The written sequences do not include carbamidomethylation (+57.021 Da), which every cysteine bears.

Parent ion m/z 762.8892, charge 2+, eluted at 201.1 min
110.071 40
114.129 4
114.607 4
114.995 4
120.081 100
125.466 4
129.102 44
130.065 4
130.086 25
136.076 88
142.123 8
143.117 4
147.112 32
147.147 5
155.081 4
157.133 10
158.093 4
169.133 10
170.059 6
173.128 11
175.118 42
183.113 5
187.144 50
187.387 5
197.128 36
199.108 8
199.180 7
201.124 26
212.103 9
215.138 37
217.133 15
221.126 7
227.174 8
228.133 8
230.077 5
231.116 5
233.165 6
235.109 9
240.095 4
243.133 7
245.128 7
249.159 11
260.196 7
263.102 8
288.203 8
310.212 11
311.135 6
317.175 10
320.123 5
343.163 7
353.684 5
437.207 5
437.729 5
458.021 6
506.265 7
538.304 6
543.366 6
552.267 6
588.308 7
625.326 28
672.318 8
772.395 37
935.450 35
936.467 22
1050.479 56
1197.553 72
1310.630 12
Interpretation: LTIFDYFSSYIR
Conf.: almost certain, 99%
Not ruled out: n/a
PTMs: none; Theoretical neutral mass: 1523.7660 Da; Precursor mass error: -1.4 ppm; Explained intensity: 57%; Bond coverage: 9 of 11; Taxon: Schistosoma mansoni
Peak labels:
- immonium F, 120.08
- immonium Y, 136.08
- y1-NH3, 158.09
- y1, 175.12
- a2, 187.14
- b2-H2O, 197.13
- b2, 215.14
- internal FD, 263.10
- y2, 288.20
- b3-H2O, 310.21
- y4, 538.30
- y5, 625.33
- y6, 772.40
- y7, 935.45
- y8, 1050.48
- y9, 1197.55
- y10, 1310.63

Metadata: The sample was prepared from Schistosoma mansoni. Recorded for this sample: material: male posterior third (back end); time: adult, 45 days after mouse infection; sex: male. The protease used was trypsin.